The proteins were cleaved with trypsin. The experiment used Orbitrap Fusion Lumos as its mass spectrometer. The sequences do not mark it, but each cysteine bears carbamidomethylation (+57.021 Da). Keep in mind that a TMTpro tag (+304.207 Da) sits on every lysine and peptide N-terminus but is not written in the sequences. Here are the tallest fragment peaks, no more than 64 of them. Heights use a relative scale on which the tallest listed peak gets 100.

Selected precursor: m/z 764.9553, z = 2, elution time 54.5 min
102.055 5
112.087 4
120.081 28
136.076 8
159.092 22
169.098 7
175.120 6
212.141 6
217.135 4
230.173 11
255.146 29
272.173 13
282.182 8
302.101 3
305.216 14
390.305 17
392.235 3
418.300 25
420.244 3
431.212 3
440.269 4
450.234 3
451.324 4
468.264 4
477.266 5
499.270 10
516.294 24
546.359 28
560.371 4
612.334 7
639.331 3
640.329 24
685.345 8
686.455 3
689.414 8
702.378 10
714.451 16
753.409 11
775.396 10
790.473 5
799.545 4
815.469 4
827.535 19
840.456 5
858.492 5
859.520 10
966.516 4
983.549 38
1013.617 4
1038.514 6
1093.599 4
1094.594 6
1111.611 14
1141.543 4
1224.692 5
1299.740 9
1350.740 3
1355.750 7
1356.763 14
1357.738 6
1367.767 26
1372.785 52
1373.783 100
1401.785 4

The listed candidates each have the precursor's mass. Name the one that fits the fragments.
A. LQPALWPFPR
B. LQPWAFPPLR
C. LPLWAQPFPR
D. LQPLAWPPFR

Chosen: A (LQPALWPFPR). Matched b and y fragment ions: 11 for A, 5 for B, 6 for C and 9 for D.

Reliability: 99%
Fragment assignments: 175.120 y1 +R, 272.173 y2 +P, 516.294 y4 +PF, 702.378 y5 +W, 983.549 y8 +PAL, 1111.611 y9 +Q, 418.300 b1 +L, 546.359 b2 +Q, 714.451 b4 +PA, 827.535 b5 +L, 1013.617 b6 +W, 255.146 y2-NH3, 499.270 y4-NH3, 685.345 y5-NH3, 966.516 y8-NH3, 1094.594 y9-NH3, 390.305 a1, 686.455 a4, 799.545 a5, 169.098 int PA, 282.182 int PAL, 431.212 int WPF, 468.264 int PALW, 112.087 R-NH3 immonium, 120.081 F immonium, 159.092 W immonium, 305.216 whole tag
Probably mixed in: AIAELGIYPAVDPLDSTSR/3 at m/z 764.75, with 450.234 y4, 560.371 b3, 689.414 b4, 775.396 y7, 859.520 b6